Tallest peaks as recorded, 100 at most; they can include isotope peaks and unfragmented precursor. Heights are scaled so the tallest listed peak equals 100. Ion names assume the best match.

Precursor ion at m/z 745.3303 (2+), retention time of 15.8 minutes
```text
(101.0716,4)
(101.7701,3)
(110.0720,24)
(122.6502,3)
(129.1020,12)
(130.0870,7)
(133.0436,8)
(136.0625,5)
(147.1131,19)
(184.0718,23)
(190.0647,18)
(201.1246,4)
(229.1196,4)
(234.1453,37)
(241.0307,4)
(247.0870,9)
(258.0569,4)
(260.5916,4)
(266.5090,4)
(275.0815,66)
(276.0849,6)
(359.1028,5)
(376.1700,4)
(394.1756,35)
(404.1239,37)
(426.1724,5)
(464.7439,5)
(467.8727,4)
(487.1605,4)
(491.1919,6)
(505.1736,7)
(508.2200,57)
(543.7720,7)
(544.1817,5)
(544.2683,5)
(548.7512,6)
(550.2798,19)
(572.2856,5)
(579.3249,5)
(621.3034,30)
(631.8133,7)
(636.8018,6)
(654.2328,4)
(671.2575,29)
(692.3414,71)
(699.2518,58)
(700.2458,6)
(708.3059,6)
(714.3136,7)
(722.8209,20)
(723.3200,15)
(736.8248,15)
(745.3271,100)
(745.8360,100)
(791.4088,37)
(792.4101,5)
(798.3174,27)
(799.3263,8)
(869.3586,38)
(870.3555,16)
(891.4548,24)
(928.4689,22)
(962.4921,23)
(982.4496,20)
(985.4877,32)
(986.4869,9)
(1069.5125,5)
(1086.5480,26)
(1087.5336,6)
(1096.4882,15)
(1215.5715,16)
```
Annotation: 110.0720 -> imm. H, 129.1020 -> y1-18, 130.0870 -> y1-17, 133.0436 -> imm. C(cam), 147.1131 -> y1, 190.0647 -> a1, 234.1453 -> y2, 247.0870 -> a2, 275.0815 -> b2, 276.0849 -> b2 13C, 376.1700 -> y3-18, 394.1756 -> y3, 404.1239 -> b3, 487.1605 -> b4-18, 491.1919 -> y4-17, 505.1736 -> b4, 508.2200 -> y4, 543.7720 -> y10(2+), 544.1817 -> b5-18, 544.2683 -> y10(2+) 13C, 548.7512 -> b10(2+), 621.3034 -> y5, 636.8018 -> y12(2+), 671.2575 -> a6, 692.3414 -> y6, 699.2518 -> b6, 736.8248 -> precursor-17(2+), 745.3271 -> precursor(2+), 791.4088 -> y7, 792.4101 -> y7 13C, 798.3174 -> b7, 799.3263 -> b7 13C, 869.3586 -> b8, 870.3555 -> b8 13C, 928.4689 -> y8, 982.4496 -> b9, 985.4877 -> y9, 986.4869 -> y9 13C, 1069.5125 -> y10-17, 1086.5480 -> y10, 1096.4882 -> b10, 1215.5715 -> y11
Interpretation: [Carbamidomethyl]-C[Carbamidomethyl]GETGHVAINC[Carbamidomethyl]SK
ID confidence: 90%
Precursor mass error: +0.7 ppm | Bonds covered: 12 of 12 | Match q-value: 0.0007 | Protein: CCHC-type zinc finger nucleic acid binding protein (CNBP, P62633) | Residues whose order the peaks leave open: none

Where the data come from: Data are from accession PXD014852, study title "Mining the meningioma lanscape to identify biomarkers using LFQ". Sampled organism(s): Homo sapiens. Conditions of this sample: material: brain tumor tissue; clinical group: meningioma. Protease: trypsin. For these measurements the instrument was Q Exactive and fragmentation was done by HCD.